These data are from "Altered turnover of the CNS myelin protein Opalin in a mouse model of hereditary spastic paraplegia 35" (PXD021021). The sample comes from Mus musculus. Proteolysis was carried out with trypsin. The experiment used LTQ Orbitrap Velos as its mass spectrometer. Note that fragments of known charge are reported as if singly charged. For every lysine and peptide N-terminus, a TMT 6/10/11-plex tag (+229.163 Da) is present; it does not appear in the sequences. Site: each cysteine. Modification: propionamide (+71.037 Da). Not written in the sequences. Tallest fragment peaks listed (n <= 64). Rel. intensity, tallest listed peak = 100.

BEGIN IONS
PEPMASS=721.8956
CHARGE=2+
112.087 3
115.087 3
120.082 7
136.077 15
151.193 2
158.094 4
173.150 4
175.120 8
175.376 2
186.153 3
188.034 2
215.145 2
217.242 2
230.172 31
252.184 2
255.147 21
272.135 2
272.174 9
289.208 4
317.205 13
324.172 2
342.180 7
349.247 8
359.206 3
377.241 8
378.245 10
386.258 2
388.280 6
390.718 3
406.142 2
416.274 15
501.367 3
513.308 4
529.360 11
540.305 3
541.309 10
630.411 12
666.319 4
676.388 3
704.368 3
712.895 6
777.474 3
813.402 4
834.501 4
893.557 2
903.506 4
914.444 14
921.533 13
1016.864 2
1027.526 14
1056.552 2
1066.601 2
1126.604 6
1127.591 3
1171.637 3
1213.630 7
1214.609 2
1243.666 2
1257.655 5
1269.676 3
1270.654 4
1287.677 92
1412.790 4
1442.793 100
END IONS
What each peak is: 175.120 is y1, 272.174 is y2, 359.206 is y3, 666.319 is y6, 813.402 is y7, 914.444 is y8, 1027.526 is y9, 1126.604 is y10, 317.205 is b1, 416.274 is b2, 529.360 is b3, 630.411 is b4, 777.474 is b5, 834.501 is b6, 921.533 is b7, 1171.637 is b9, 158.094 is y1-NH3, 255.147 is y2-NH3, 342.180 is y3-NH3, 903.506 is b7-H2O, 1066.601 is b8-H2O, 289.208 is a1, 388.280 is a2, 501.367 is a3, 712.895 is p-H2O++, 1442.793 is p, 112.087 is immonium R-NH3, 120.082 is immonium F, 136.077 is immonium Y, 230.172 is intact tag
Call: SVITFGSYSPR [99%]
Modifications: only the fixed ones | Molecular formula: C63[13C]4H104N15[15N]O19 | Mass error: -0.1 ppm | Bonds covered: 10 of 10 | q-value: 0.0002 | Neutral mass: 1441.777 Da | Residues whose order the peaks leave open: none